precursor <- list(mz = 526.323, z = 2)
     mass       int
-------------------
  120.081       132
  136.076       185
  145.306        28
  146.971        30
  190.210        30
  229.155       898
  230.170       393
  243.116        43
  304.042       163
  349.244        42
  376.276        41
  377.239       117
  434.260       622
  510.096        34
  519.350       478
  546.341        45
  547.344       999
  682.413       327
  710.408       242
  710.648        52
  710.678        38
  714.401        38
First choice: [TMT6plex]-FGLYLPL, 95%
Molecular formula: C51[13C]4H83N8[15N]O11; Matched intensity: 89%; Source protein: Electrogenic aspartate/glutamate antiporter SLC25A13, mitochondrial (Slc25a13, Q9QXX4); Peptide ends: one end was not made by the enzyme
Ion assignments: immonium F at 120.08; immonium Y at 136.08; y2 at 229.16; cleaved tag at 230.17; a1 at 349.24; b1 at 377.24; b2 at 434.26; a3 at 519.35; b3 at 547.34; a4 at 682.41; b4 at 710.41

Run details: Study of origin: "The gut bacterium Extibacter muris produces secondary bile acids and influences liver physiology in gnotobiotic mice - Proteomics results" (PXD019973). Organism: Mus musculus. Experimental condition: material: liver. The digesting enzyme was trypsin. MS used: Q Exactive HF.